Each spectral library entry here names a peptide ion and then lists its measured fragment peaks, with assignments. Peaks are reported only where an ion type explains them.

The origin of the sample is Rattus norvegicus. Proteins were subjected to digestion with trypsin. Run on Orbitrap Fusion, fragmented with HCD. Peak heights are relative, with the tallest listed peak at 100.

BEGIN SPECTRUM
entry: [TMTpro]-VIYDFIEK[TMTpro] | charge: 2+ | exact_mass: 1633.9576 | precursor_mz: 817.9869
ProductMz             relative abundance    assignment
120.081               5                     immonium F
136.076               2                     immonium Y
233.165               2                     internal FI-CO
235.108               1                     internal DF-CO
249.160               2                     internal IY-CO
261.160               1                     internal FI
263.103               2                     internal DF
277.155               2                     internal IY
279.098               3                     internal YD
305.215               37                    intact tag
376.187               1                     internal DFI
376.288               54                    a1
392.182               7                     internal IYD
404.283               100                   b1
426.166               5                     internal YDF
451.320               34                    y1
489.372               6                     a2
517.367               35                    b2
539.251               4                     internal IYDF
562.352               7                     y2-H2O
580.363               24                    y2
652.436               5                     a3
680.431               11                    b3
693.447               11                    y3
795.458               45                    b4
840.516               16                    y4
914.533               6                     a5
942.527               16                    b5
955.542               5                     y5
1027.614              3                     a6
1055.611              8                     b6
1118.606              6                     y6
1184.651              3                     b7
1185.654              3                     b7 isotope
1231.691              4                     y7
END SPECTRUM
How sure: 99%

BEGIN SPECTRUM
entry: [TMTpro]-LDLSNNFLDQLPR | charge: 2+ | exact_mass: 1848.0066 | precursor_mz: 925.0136
ProductMz             relative abundance    assignment
120.081               16                    immonium F
158.093               7                     y1-NH3
175.119               12                    y1
201.124               3                     internal LS
244.093               4                     internal DQ
255.145               31                    y2-NH3
272.172               18                    y2
305.215               21                    intact tag
390.304               17                    a1
418.299               21                    b1
495.305               20                    y4-H2O
496.288               9                     y4-NH3
513.315               100                   y4
533.326               32                    b2
611.315               5                     y5-NH3
646.409               10                    b3
733.441               7                     b4
741.424               4                     y6
916.500               4                     prec-NH3 2+
961.525               8                     b6
1002.541              4                     y8
1108.603              4                     b7
1203.614              6                     y10
1316.697              23                    y11
1431.719              4                     y12
1432.729              4                     y12 isotope
END SPECTRUM
How sure: 99%

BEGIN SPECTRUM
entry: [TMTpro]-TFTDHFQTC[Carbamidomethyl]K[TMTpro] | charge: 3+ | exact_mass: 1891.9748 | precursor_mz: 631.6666
ProductMz             relative abundance    assignment
120.081               34                    immonium F
225.099               8                     internal DH-CO
253.093               3                     internal DH
257.140               4                     internal HF-CO
276.135               5                     internal FQ
285.135               6                     internal HF
305.215               14                    intact tag
354.141               3                     internal TDH
378.268               2                     a1
406.263               16                    b1
444.731               2                     b5-H2O 2+
451.320               28                    y1
453.736               16                    b5 2+
501.211               2                     internal FTDH
527.271               2                     b6 2+
553.332               10                    b2
611.351               20                    y2
636.368               3                     b3-H2O
654.379               9                     b3
712.399               22                    y3
751.395               4                     b4-H2O
769.406               100                   b4
822.444               2                     y4-H2O
823.430               9                     y4-NH3
840.457               4                     y4
878.470               4                     a5
888.455               2                     b5-H2O
906.465               8                     b5
987.525               3                     y5
END SPECTRUM
How sure: 99%

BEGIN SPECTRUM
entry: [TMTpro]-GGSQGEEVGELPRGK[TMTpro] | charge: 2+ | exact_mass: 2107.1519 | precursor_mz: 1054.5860
ProductMz             relative abundance    assignment
305.215               43                    intact tag
362.236               25                    b1
419.258               35                    b2
451.320               14                    y1
478.295               14                    a3
506.290               24                    b3
508.342               52                    y2
606.354               19                    a4
634.348               44                    b4
691.373               9                     b5
744.469               39                    y4-NH3
761.496               73                    y4
792.417               12                    a6
820.412               22                    b6
857.555               15                    y5-NH3
874.580               100                   y5
949.456               55                    b7
1043.618              13                    y7-NH3
1046.075              20                    prec-NH3 2+
1048.522              13                    b8
1060.645              58                    y7
1142.689              9                     y8-NH3
1159.713              60                    y8
1234.583              31                    b10
1288.757              41                    y9
1347.667              18                    b11
1474.818              51                    y11
1585.853              12                    y12-NH3
1689.907              12                    y13
1746.926              15                    y14
END SPECTRUM
How sure: 99%

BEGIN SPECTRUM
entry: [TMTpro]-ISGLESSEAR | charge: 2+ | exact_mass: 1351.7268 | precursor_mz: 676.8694
ProductMz             relative abundance    assignment
158.093               27                    y1-NH3
175.119               71                    y1
229.130               15                    y2-NH3
246.156               100                   y2
258.145               6                     internal SGL
305.215               46                    intact tag
387.189               5                     internal SGLE
390.304               34                    a1
418.299               42                    b1
505.331               16                    b2
531.252               9                     y5-H2O
549.263               57                    y5
562.352               25                    b3
804.479               21                    b5
848.412               7                     y8
891.510               9                     b6
935.444               31                    y9
960.536               6                     b7-H2O
978.538               6                     b7
END SPECTRUM
How sure: 99%